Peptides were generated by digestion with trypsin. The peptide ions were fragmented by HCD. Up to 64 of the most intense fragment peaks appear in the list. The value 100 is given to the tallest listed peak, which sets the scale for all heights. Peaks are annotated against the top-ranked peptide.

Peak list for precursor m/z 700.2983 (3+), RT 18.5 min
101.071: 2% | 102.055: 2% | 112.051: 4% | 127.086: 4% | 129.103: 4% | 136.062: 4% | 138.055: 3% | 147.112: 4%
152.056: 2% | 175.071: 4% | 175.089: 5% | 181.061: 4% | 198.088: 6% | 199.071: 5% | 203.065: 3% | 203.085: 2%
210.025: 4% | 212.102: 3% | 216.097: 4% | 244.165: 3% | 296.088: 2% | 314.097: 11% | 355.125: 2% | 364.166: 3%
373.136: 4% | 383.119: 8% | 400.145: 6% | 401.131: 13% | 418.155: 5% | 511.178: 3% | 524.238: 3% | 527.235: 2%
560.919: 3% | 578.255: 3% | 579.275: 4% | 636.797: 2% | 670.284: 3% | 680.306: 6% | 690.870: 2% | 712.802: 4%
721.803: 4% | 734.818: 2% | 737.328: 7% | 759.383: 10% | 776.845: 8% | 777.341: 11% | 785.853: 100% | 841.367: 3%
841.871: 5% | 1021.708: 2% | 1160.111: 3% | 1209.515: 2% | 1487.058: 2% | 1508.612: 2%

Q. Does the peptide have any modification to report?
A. Modified: yes (cyclisation to pyroglutamate on the N-terminus and carbamidomethylation on C17).

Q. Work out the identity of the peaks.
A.
y1 +K	147.112
y3 +C(cam)G	364.166
y10++	579.275
y11++ +D	636.797
y12++ +S	680.306
y13++ +N	737.328
y14++ +P	785.853
b2 +(pyro)-QS	199.071
b3 +D	314.097
b4 +S	401.131
y1-H2O	129.103
y14-H2O++	776.845
y14-NH3++	777.341
y15-NH3++	841.367
b2-H2O	181.061
b3-H2O	296.088
b4-H2O	383.119
b5-H2O	511.178
a4	373.136
internal SD-CO	175.071
internal SQ-H2O	198.088
internal SD	203.065
internal PN	212.102
internal SQ	216.097
internal SDSQ	418.155
imm(Q)	101.071
imm(E)	102.055
y15-NH3++ isotope	841.871

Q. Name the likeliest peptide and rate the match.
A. (pyro)-QSDSQPNSDNLSRHGEC(cam)GK (99%)

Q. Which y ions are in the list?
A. y1, y3, y10, y11, y12, y13 and y14.